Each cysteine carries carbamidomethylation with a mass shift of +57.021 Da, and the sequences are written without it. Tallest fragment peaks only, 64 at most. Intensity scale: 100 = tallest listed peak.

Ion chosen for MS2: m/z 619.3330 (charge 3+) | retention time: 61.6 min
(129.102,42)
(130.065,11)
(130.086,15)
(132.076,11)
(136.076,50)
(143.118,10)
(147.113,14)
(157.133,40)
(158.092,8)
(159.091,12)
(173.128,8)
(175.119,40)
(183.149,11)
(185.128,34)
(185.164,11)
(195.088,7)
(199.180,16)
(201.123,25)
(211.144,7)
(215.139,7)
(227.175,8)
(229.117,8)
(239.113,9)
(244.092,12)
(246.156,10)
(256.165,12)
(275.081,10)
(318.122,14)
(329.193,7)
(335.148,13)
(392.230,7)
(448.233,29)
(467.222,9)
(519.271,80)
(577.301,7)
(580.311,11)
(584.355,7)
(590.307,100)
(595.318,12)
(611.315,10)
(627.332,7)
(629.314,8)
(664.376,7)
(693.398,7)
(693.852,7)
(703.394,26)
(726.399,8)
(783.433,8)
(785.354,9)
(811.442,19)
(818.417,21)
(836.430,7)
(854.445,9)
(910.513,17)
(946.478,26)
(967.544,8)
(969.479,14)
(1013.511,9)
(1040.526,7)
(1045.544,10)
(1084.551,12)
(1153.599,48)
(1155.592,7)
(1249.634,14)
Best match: LAAITHGFVGADLAALCR [confident]
Mods: only the fixed ones
Molecular formula: C82H134N24O23S
Precursor mass error: -0.1 ppm
Share of listed intensity explained: 61%
Order taken from the database: L1-A2, I4-T5, G10-A11
Explained peaks:
ion	m/z
a2	157.133
y1-17	158.092
y1	175.119
b2	185.128
internal HG	195.088
internal DL-28	201.123
internal IT	215.139
internal DL	229.117
internal TH	239.113
internal GAD	244.092
b3	256.165
y2-17	318.122
y2	335.148
y3	448.233
y4	519.271
b12^2+	577.301
y5	590.307
b7	664.376
y13^2+	693.852
y6	703.394
b8	811.442
y7	818.417
y16^2+	836.430
b9	910.513
y9	946.478
y10	1045.544
b12	1153.599
y12	1249.634

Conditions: The biological material was derived from Moorella thermoacetica ATCC 39073. Recorded for this sample: strain: ATCC 39073; material: spores; treatment: sporulation at 55 °C; medium: meat liver agar; extract: total spore protein extract. The sample was digested using trypsin. The spectra come from Exactive Plus, and fragmentation was by HCD.